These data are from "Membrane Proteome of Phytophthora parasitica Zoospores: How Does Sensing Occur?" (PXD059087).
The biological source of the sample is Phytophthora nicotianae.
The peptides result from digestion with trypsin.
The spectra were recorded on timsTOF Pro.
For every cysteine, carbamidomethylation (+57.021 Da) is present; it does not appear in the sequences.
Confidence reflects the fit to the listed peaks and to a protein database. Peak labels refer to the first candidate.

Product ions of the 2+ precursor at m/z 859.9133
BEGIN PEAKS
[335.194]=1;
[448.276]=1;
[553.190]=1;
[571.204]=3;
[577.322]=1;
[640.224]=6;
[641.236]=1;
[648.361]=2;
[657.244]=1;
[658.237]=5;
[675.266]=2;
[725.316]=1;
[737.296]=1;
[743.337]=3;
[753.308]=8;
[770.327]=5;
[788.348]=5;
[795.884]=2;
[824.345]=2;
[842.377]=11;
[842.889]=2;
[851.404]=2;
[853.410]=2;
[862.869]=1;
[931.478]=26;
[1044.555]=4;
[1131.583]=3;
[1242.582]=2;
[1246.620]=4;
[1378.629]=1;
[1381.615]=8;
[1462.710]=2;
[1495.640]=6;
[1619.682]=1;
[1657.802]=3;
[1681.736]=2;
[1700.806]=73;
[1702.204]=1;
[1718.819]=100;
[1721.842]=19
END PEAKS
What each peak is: 335.19 y3, 448.28 y4, 577.32 y5, 648.36 y6, 931.48 y9, 1044.56 y10, 1131.58 y11, 1246.62 y12, 1462.71 y14, 795.88 y15++, 675.27 b6, 788.35 b7, 571.20 b5-NH3, 657.24 b6-H2O, 658.24 b6-NH3, 770.33 b7-H2O, 851.40 parent-NH3++, 1718.82 parent
Plausible peptides:
* QQESDSIAPDAELTSK [firm]
Modified residues: none; Chemical formula: C70H115N19O31; Monoisotopic mass: 1717.8006 Da; Matched intensity: 52%